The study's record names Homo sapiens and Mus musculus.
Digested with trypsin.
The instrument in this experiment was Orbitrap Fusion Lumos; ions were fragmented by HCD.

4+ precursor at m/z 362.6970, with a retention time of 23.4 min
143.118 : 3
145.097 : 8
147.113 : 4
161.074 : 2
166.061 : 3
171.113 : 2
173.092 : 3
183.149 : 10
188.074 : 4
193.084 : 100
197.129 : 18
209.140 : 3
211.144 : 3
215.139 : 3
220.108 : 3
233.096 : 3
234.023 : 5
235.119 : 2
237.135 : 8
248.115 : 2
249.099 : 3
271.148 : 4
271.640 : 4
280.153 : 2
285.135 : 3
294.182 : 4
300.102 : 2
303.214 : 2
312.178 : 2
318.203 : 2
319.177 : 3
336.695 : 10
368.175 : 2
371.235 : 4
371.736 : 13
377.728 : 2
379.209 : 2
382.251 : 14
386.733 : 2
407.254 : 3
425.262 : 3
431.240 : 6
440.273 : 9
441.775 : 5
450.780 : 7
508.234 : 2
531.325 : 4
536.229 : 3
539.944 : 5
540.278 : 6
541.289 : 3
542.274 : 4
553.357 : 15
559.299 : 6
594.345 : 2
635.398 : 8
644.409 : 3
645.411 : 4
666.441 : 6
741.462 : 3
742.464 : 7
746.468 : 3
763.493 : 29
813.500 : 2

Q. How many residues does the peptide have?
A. 12 residues long.

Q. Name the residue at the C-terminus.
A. Lysine [K].

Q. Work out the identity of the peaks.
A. y1 147.113 | y2 303.214 | y3 440.273 | y4 553.357 | y5 666.441 | y6 763.493 | y6(2+) 382.251 | y7(2+) 450.780 | y10(2+) 594.345 | y6-17 746.468 | b3-18 300.102 | a2 233.096 | internal-MVH 368.175 | internal-LHR 407.254

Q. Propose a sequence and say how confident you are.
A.
1. MEGMVHPILHRK (prob. 99%)

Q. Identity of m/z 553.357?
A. The signal at m/z 553.357 corresponds to y4, namely the last 4 residues (LHRK), charge 1+.

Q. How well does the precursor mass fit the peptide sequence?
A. From the calculated m/z, 362.6970, an error of +0.1 ppm follows.

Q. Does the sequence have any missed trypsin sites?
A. Missed sites: 1, after R11.

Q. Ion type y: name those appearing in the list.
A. y1, y2, y3, y4, y5, y6, y7 and y10.